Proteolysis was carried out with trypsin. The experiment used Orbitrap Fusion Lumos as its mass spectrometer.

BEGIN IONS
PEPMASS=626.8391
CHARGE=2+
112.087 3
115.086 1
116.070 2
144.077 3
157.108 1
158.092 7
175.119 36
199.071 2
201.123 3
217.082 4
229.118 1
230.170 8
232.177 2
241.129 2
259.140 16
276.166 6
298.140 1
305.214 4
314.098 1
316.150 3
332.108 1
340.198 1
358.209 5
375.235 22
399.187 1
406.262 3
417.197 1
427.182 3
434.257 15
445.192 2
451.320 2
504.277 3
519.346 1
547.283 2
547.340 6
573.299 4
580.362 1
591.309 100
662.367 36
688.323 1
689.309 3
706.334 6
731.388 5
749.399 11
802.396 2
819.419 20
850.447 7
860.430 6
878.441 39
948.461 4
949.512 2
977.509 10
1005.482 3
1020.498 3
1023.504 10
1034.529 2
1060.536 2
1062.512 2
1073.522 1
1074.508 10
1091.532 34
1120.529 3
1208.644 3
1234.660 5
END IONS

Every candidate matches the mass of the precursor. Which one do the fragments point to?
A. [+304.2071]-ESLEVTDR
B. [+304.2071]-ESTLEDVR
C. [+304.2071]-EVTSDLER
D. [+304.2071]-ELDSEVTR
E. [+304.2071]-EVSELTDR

(D)
For the b and y ions, the match counts are 3 for A, 3 for B, 4 for C, 13 for D and 5 for E.

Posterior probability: 0.99
Fragment assignments: imm(R-NH3) = 112.087, y1-H2O = 157.108, y1-NH3 = 158.092, y1 = 175.119, int SE-H2O = 199.071, int VT = 201.123, int SE = 217.082, int LD = 229.118, y2-NH3 = 259.140, y2 = 276.166, int LDS-H2O = 298.140, tag ion = 305.214, int DSE-H2O = 314.098, int LDS = 316.150, int DSE = 332.108, y3-NH3 = 358.209, y3 = 375.235, a1 = 406.262, int SEVT = 417.197, b1 = 434.257, int LDSE = 445.192, y4 = 504.277, a2 = 519.346, b2 = 547.340, y5-H2O = 573.299, y5 = 591.309, b3 = 662.367, y6-H2O = 688.323, y6-NH3 = 689.309, y6 = 706.334, b4-H2O = 731.388, b4 = 749.399, y7-NH3 = 802.396, y7 = 819.419, a5 = 850.447, b5-H2O = 860.430, b5 = 878.441, a6 = 949.512, b6 = 977.509